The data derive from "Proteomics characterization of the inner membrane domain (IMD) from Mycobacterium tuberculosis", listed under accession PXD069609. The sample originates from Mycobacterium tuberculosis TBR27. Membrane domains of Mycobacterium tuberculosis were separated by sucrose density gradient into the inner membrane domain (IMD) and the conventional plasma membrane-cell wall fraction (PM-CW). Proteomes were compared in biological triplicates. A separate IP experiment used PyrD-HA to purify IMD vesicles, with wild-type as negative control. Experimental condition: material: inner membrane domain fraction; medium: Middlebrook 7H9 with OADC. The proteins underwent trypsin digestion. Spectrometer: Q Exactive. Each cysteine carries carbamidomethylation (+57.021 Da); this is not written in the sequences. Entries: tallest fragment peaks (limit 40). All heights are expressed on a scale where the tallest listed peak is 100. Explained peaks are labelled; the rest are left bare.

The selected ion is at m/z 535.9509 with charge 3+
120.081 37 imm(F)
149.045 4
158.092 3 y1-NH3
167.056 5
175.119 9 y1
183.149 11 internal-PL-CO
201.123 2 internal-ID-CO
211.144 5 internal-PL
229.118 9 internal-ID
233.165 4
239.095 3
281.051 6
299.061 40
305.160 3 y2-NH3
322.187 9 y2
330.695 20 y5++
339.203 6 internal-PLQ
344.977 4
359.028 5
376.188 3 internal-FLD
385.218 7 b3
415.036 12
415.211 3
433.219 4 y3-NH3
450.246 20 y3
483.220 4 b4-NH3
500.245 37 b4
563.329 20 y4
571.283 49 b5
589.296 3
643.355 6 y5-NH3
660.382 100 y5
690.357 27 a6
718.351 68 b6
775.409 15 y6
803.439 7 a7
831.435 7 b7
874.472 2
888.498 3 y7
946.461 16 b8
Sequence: RIDDAFLDPLQFR
Conf.: 99%
Runners-up: none close
Formula: C73H112N20O21
Monoisotopic mass: 1604.8311 Da
Error: -0.1 ppm
Explained intensity: 85%
Cleavages seen: 10 of 12
Taxon: Mycobacterium tuberculosis
Precursor neutral mass: 1604.831 Da
Order not shown by the fragments: R1-D3